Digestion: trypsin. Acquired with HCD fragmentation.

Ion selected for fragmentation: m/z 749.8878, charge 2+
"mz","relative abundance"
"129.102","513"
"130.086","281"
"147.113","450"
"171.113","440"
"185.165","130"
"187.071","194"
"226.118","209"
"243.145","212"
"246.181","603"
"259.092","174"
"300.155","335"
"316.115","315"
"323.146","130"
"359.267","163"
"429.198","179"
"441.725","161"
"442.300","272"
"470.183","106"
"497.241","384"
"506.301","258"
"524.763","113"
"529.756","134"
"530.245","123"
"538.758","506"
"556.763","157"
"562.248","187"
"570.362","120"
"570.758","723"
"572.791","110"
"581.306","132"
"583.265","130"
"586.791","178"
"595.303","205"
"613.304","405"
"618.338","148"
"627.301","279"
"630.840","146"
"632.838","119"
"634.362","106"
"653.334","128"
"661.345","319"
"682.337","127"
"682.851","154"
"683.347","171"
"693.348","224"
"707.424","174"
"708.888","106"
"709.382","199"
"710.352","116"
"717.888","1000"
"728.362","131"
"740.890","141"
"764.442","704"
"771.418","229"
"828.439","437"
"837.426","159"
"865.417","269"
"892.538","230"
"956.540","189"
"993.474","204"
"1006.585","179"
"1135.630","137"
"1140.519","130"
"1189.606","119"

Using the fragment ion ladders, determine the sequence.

The 2+ precursor at m/z 749.8878 corresponds to a neutral mass of 1497.761 Da.

y ladder (C-terminus first), start = water + proton (19.018):
y1 147.113: +128.095 = K
y2 246.181: +99.068 = V
y3 359.267: +113.086 = L/I
y4 506.301: +147.034 = M(+15.99)
y5 634.362: +128.061 = Q
y6 771.418: +137.056 = H
y7 828.439: +57.021 = G
y8 956.540: +128.101 = K
Beyond the last y ion, up to the whole peptide (MH+): 542.23 = unidentified residues

From a start of one proton (1.007), the b ions read from the N-terminal end:
b2 171.113: +170.106 = possibly A + V, or G + L/I (order not shown)
b3 300.155: +129.042 = E
b4 429.198: +129.043 = E
b ion 728.362: +299.164 = possibly L/I + W (order not shown)
b ion 865.417: +137.055 = H
b ion 993.474: +128.057 = Q
b ion 1140.519: +147.045 = M(+15.99)
The last b ion falls 340.24 short of MH+ minus water, which corresponds to unidentified residues

The complement of y 956.540 lies 114.04 from b 429.198: N

These singly charged ions give only part of the sequence: (170.106 Da)EENKGHQM(ox)LVK. Read L as L or I.

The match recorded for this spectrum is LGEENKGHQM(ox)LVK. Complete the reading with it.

LG accounts for the 170.106 gap (calc. 170.106).
Total: 1497.761 Da calculated, 1497.761 Da from the precursor.

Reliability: very strong, 99%
Ions assigned: [(129.10, "y_1-H2O"), (130.09, "y_1-NH3"), (147.11, "y_1"), (171.11, "b_2"), (187.07, "internal GE"), (243.15, "internal NK"), (246.18, "y_2"), (259.09, "internal EE"), (300.16, "b_3"), (316.12, "internal GEE"), (323.15, "internal GHQ"), (359.27, "y_3"), (429.20, "b_4"), (442.30, "y_4-CH4SO"), (470.18, "internal GHQM(ox)"), (497.24, "b_9^2+"), (506.30, "y_4"), (562.25, "b_10-NH3^2+"), (570.36, "y_5-CH4SO"), (570.76, "b_10^2+"), (627.30, "b_11^2+"), (634.36, "y_5"), (661.35, "y_12-CH4SO^2+"), (693.35, "y_12^2+"), (707.42, "y_6-CH4SO"), (710.35, "b_7-H2O"), (717.89, "p-CH4SO^2+"), (728.36, "b_7"), (740.89, "p-H2O^2+"), (764.44, "y_7-CH4SO"), (771.42, "y_6"), (828.44, "y_7"), (837.43, "a_8"), (865.42, "b_8"), (892.54, "y_8-CH4SO"), (956.54, "y_8"), (993.47, "b_9"), (1006.59, "y_9-CH4SO"), (1135.63, "y_10-CH4SO"), (1140.52, "b_10")]